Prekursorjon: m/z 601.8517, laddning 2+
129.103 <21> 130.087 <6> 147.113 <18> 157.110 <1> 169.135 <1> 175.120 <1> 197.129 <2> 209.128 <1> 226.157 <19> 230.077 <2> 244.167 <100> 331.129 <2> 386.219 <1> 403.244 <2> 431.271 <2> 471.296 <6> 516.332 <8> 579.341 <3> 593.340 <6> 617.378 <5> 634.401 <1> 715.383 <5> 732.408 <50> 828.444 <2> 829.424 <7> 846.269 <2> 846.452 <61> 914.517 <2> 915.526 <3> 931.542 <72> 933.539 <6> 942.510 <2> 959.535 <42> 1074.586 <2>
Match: RVFITDNLPK - very strong, 99%
Modified residues: none | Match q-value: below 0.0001 | Precursor neutral mass: 1201.689 Da | Residues whose order the peaks leave open: R1-F3
Peak annotations:
147.113	y1
244.167	y2
471.296	y4
403.244	b3
516.332	b4
617.378	b5
732.408	b6
846.452	b7
959.535	b8
129.103	y1-H2O
130.087	y1-NH3
226.157	y2-H2O
386.219	b3-NH3
715.383	b6-NH3
828.444	b7-H2O
829.424	b7-NH3
942.510	b8-NH3
931.542	a8
593.340	parent-NH3++
230.077	int(DN)
331.129	int(TDN)

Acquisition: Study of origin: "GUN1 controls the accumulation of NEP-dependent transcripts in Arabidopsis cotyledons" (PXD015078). The sample was obtained from Arabidopsis thaliana. Sample details: strain: Col-0; genotype: wild type; material: seedlings (cotyledons); treatment: lincomycin; time: 6 days after sowing; extract: soluble protein fraction. Protease: trypsin. MS used: Q Exactive.